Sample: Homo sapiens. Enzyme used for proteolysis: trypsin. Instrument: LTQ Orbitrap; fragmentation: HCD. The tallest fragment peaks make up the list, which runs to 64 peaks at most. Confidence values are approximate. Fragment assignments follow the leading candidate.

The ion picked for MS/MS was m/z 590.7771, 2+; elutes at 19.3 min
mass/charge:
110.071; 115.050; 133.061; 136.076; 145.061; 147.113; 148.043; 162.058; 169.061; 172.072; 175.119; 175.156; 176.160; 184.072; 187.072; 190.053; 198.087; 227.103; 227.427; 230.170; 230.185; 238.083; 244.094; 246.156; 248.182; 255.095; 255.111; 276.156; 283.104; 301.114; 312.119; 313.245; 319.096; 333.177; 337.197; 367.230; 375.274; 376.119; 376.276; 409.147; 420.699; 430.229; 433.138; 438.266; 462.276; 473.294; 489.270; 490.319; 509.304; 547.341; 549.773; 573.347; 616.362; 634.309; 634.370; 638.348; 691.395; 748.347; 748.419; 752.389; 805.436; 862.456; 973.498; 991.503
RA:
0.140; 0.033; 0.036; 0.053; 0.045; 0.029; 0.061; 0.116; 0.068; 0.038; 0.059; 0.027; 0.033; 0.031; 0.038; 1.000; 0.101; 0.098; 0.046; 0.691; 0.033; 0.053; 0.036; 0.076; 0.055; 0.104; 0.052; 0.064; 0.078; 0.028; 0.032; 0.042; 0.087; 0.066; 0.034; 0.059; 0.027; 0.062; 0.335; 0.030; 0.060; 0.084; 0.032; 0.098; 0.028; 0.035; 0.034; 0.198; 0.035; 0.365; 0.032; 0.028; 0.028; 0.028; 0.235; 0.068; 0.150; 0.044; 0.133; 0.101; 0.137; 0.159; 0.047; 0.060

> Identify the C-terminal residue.
Lysine, written K.

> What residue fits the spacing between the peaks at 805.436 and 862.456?
The gap equals 57.020 and corresponds to glycine (G), which has a residue mass of 57.021.

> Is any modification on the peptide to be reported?
Yes: acetylation on the N-terminus, oxidation on M1 and a TMT 6/10/11-plex tag on K10.

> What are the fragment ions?
y1 +K[TMT6plex]	376.276
y2 +N	490.319
y3 +G	547.341
y4 +S	634.370
y5 +G	691.395
y6 +G	748.419
y7 +G	805.436
y8 +G	862.456
y9 +E	991.503
b1 +[Acetyl]-M[Oxidation]	190.053
b2 +E	319.096
b3 +G	376.119
b4 +G	433.138
y2-NH3	473.294
y4-H2O	616.362
y5-H2O(2+)	337.197
y9-H2O	973.498
b2-CH4SO	255.095
b3-CH4SO	312.119
a1	162.058
internal GG	115.050
internal GS	145.061
internal EG-H2O	169.061
internal GN	172.072
internal EG	187.072
internal EGG	244.094
internal EGGG	301.114
tag ion	230.170

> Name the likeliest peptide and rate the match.
[Acetyl]-M[Oxidation]EGGGGSGNK[TMT6plex], probability 0.99